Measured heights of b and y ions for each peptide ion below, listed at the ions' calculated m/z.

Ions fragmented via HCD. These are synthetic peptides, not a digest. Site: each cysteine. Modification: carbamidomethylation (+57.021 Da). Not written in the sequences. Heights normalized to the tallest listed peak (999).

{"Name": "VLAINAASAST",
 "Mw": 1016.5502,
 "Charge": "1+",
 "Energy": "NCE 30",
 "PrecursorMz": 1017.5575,
 "peak_mz": [207.098, 213.160, 284.197, 365.167, 397.281, 436.204, 507.241, 511.324, 582.361, 621.284, 653.398, 734.368, 740.430, 811.467, 898.499],
 "ab": [50, 360, 999, 40, 160, 40, 30, 110, 330, 40, 150, 20, 70, 40, 20],
 "label": ["y2", "b2", "b3", "y4", "b4", "y5", "y6", "b5", "b6", "y7", "b7", "y8", "b8", "b9", "b10"]}

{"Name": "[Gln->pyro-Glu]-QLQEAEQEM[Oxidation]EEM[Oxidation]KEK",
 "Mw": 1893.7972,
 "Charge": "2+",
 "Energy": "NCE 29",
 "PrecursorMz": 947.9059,
 "peak_mz": [147.113, 225.123, 276.155, 353.182, 404.250, 482.225, 551.286, 553.262, 607.257, 671.779, 680.328, 682.304, 707.297, 771.819, 809.371, 835.848, 892.390, 939.405, 956.406, 1085.449, 1086.441, 1213.508, 1342.550, 1413.587, 1542.630, 1748.699],
 "ab": [150, 130, 130, 999, 130, 889, 170, 509, 50, 100, 140, 160, 220, 140, 120, 60, 150, 490, 180, 200, 80, 220, 180, 140, 40, 30],
 "label": ["y1", "b2", "y2", "b3", "y3", "b4", "y4", "b5", "y9^2", "y10^2", "y5", "b6", "y11^2", "y12^2", "y6", "y13^2", "y14^2", "b8", "y7", "y8", "b9", "y9", "y10", "y11", "y12", "b14"]}

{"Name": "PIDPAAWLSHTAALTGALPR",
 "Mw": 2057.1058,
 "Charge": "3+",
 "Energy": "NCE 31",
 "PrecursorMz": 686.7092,
 "peak_mz": [175.119, 211.144, 272.172, 326.171, 385.256, 423.224, 494.261, 513.314, 544.780, 554.317, 565.298, 595.304, 597.833, 614.362, 630.822, 666.341, 727.446, 747.415, 751.377, 782.933, 798.483, 818.452, 864.461, 866.978, 869.520, 924.492, 951.493, 970.568, 981.034, 1107.627, 1194.659, 1307.743, 1493.822, 1564.859],
 "ab": [160, 460, 180, 839, 40, 50, 40, 200, 40, 120, 90, 80, 40, 280, 60, 80, 170, 180, 40, 130, 270, 70, 100, 999, 350, 709, 40, 370, 150, 220, 330, 90, 50, 30],
 "label": ["y1", "b2", "y2", "b3", "y3", "b4", "b5", "y5", "b10^2", "y11^2", "b6", "b11^2", "y12^2", "y6", "b12^2", "b13^2", "y7", "y14^2", "b7", "y15^2", "y8", "y16^2", "b8", "y17^2", "y9", "y18^2", "b9", "y10", "y19^2", "y11", "y12", "y13", "y14", "y15"]}

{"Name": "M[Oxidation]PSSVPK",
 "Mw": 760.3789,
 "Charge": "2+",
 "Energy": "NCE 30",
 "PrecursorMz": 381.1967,
 "peak_mz": [147.113, 244.166, 245.095, 307.679, 332.127, 343.234, 419.159, 430.266, 517.298, 518.228, 614.351],
 "ab": [150, 999, 120, 160, 30, 30, 20, 40, 150, 40, 230],
 "label": ["y1", "y2", "b2", "y6^2", "b3", "y3", "b4", "y4", "y5", "b5", "y6"]}

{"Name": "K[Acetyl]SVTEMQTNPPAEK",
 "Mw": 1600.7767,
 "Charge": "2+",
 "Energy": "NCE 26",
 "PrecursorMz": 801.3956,
 "peak_mz": [147.113, 258.145, 276.155, 347.193, 357.213, 444.245, 458.261, 541.298, 587.304, 623.293, 655.341, 672.827, 718.344, 756.389, 846.403, 884.447, 947.450, 1015.488, 1061.493, 1144.530, 1158.546, 1245.578, 1326.636, 1344.646, 1431.678],
 "ab": [30, 220, 50, 30, 220, 150, 90, 999, 80, 10, 140, 30, 50, 180, 50, 190, 40, 310, 180, 250, 30, 519, 20, 180, 110],
 "label": ["y1", "b2", "y2", "y3", "b3", "y4", "b4", "y5", "b5", "y11^2", "y6", "y12^2", "b6", "y7", "b7", "y8", "b8", "y9", "b9", "y10", "b10", "y11", "b12", "y12", "y13"]}

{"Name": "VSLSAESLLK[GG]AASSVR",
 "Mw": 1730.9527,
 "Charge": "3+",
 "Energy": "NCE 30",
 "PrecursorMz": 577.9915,
 "peak_mz": [175.119, 187.108, 274.187, 361.219, 387.224, 416.735, 448.251, 473.277, 519.289, 529.819, 573.336, 590.326, 637.857, 673.375, 716.891, 773.433, 816.949, 832.464, 900.504, 945.548, 1058.632, 1145.664, 1274.706],
 "ab": [140, 430, 40, 180, 30, 240, 519, 150, 549, 90, 190, 999, 100, 240, 589, 320, 300, 569, 60, 390, 120, 180, 50],
 "label": ["y1", "b2", "y2", "y3", "b4", "y7^2", "y4", "y8^2", "y5", "y9^2", "y10^2", "y6", "y11^2", "y12^2", "y13^2", "y14^2", "y15^2", "y7", "b9", "y8", "y9", "y10", "y11"]}

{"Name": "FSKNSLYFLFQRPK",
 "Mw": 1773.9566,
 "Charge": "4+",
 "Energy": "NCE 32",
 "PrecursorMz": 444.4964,
 "peak_mz": [147.113, 235.108, 244.166, 282.642, 338.200, 363.203, 394.742, 400.267, 468.277, 477.246, 528.325, 543.303, 549.808, 564.278, 606.350, 649.866, 675.394, 706.888, 788.478, 840.425, 935.546, 1098.609],
 "ab": [30, 40, 80, 30, 170, 20, 220, 130, 270, 60, 470, 20, 210, 180, 30, 20, 999, 30, 559, 60, 150, 30],
 "label": ["y1", "b2", "y2", "b5^2", "y5^2", "b3", "y6^2", "y3", "y7^2", "b4", "y4", "y13^3", "y8^2", "b5", "y9^2", "y10^2", "y5", "y11^2", "y6", "b7", "y7", "y8"]}

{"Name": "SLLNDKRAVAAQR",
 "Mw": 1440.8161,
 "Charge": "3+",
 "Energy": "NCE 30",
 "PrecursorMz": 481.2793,
 "peak_mz": [175.119, 201.123, 374.215, 386.233, 445.252, 450.280, 499.293, 507.794, 544.320, 564.815, 615.357, 621.357, 677.899],
 "ab": [30, 130, 10, 20, 60, 20, 10, 180, 20, 350, 20, 999, 30],
 "label": ["y1", "b2", "y3", "y7^2", "y4", "y8^2", "b9^2", "y9^2", "y5", "y10^2", "y6", "y11^2", "y12^2"]}

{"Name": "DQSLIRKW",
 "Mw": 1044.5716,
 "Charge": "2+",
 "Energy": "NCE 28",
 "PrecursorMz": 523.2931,
 "peak_mz": [205.097, 244.093, 331.125, 333.192, 401.750, 421.248, 444.209, 465.780, 489.293, 602.377, 713.394, 715.461, 802.493, 841.489],
 "ab": [440, 500, 160, 60, 160, 30, 30, 330, 170, 330, 60, 260, 999, 160],
 "label": ["y1", "b2", "b3", "y2", "y6^2", "b7^2", "b4", "y7^2", "y3", "y4", "b6", "y5", "y6", "b7"]}

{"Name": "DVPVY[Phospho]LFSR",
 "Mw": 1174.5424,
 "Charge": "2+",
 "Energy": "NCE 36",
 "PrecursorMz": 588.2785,
 "peak_mz": [175.119, 215.103, 262.151, 409.219, 432.704, 481.231, 522.303, 765.333, 864.402, 961.454],
 "ab": [120, 50, 110, 130, 90, 999, 190, 949, 619, 450],
 "label": ["y1", "b2", "y2", "y3", "y6^2", "y7^2", "y4", "y5", "y6", "y7"]}

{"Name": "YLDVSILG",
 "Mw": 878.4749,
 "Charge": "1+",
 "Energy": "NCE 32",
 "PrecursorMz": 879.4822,
 "peak_mz": [189.123, 277.155, 392.182, 491.250, 578.282, 691.366],
 "ab": [70, 320, 999, 110, 160, 40],
 "label": ["y2", "b2", "b3", "b4", "b5", "b6"]}

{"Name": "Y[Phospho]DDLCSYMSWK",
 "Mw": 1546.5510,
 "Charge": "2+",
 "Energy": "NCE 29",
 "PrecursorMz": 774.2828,
 "peak_mz": [147.113, 333.192, 359.064, 420.224, 474.091, 551.265, 714.328, 801.360, 961.391, 1074.475, 1189.502],
 "ab": [460, 140, 639, 509, 470, 180, 360, 629, 999, 180, 360],
 "label": ["y1", "y2", "b2", "y3", "b3", "y4", "y5", "y6", "y7", "y8", "y9"]}